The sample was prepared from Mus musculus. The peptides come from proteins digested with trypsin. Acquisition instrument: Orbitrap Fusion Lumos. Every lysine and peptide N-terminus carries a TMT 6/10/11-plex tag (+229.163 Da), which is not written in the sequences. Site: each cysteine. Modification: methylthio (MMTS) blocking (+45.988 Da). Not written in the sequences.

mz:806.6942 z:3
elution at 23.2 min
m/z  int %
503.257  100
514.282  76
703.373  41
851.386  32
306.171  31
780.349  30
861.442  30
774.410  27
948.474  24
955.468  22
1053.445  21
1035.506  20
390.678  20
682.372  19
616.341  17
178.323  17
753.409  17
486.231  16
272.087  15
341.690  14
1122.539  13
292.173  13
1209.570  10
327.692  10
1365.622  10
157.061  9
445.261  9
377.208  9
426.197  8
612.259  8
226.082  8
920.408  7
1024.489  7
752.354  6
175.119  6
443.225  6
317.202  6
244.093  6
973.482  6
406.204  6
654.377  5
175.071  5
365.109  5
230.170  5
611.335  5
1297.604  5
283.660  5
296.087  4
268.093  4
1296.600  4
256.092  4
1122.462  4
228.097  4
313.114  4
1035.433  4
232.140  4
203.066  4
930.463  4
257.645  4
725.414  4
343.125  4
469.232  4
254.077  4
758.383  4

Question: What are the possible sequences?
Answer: SQSPAASDCSSSSSSASLPSSGR - 0.99

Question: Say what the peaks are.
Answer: 175.119 y1, 232.140 y2, 406.204 y4, 503.257 y5, 616.341 y6, 703.373 y7, 774.410 y8, 861.442 y9, 948.474 y10, 1035.506 y11, 1122.539 y12, 1209.570 y13, 1296.600 y14, 317.202 b1, 445.261 b2, 973.482 b8, 486.231 y5-NH3, 930.463 y10-H2O, 514.282 b3-H2O, 611.335 b4-H2O, 682.372 b5-H2O, 753.409 b6-H2O, 955.468 b8-H2O, 157.061 internal-SS-H2O, 175.071 internal-SS, 203.066 internal-SD, 230.170 cleaved tag, 1297.604 y14 iso1

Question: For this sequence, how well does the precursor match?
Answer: The calculated m/z is 806.6952, so the error is -1.2 ppm.

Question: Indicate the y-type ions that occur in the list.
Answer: y1, y2, y4, y5, y6, y7, y8, y9, y10, y11, y12, y13 and y14.